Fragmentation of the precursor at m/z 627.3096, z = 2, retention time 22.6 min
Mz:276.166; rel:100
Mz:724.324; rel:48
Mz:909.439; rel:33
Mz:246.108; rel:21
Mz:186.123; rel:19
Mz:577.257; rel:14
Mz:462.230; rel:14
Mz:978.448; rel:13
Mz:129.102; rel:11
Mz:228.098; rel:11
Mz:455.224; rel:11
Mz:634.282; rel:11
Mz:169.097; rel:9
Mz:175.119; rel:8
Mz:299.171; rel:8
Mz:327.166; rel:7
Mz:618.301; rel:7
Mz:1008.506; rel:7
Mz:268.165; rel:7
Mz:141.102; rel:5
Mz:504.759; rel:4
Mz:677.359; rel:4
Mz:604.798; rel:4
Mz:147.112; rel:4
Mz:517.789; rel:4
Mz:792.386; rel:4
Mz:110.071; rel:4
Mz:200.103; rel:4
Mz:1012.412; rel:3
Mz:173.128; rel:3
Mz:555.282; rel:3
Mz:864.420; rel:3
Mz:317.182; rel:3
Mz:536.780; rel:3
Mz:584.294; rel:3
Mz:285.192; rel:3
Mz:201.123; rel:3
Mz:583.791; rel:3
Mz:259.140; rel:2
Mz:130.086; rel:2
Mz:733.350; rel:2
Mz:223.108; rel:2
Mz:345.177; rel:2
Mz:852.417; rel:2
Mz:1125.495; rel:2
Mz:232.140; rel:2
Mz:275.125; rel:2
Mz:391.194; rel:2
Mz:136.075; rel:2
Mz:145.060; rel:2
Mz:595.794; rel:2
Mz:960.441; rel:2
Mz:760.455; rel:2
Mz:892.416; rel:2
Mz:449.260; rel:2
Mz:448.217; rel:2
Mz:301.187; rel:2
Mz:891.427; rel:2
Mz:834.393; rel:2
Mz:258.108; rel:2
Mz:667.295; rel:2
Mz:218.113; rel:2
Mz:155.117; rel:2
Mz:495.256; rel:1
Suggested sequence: SGTVK(cam)FDADTR (90%)
Modifications: carbamidomethylation on K5
Calculated mass: 1252.6048 Da
Share of listed intensity explained: 72%
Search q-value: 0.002
Precursor neutral mass: 1252.605 Da
Ion assignments:
175.119 y1 +R
276.166 y2 +T
391.194 y3 +D
462.230 y4 +A
577.257 y5 +D
724.324 y6 +F
909.439 y7 +K(cam)
455.224 y7²⁺
1008.506 y8 +V
504.759 y8²⁺
555.282 y9²⁺ +T
583.791 y10²⁺ +G
145.060 b2 +SG
246.108 b3 +T
345.177 b4 +V
677.359 b6 +K(cam)F
792.386 b7 +D
978.448 b9 +AD
259.140 y2-NH3
891.427 y7-H2O
892.416 y7-NH3
228.098 b3-H2O
327.166 b4-H2O
960.441 b9-H2O
218.113 a3
317.182 a4
618.301 precursor-H2O²⁺
173.128 internal-TV-CO
201.123 internal-TV
285.192 internal-VK(cam)
448.217 internal-K(cam)FD
584.294 y10²⁺ isotope

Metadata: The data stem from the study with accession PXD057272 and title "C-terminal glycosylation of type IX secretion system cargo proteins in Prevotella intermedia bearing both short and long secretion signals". The sample originates from Prevotella intermedia ATCC 25611 = DSM 20706. The digestion used trypsin. Acquisition was done on Orbitrap Fusion Lumos.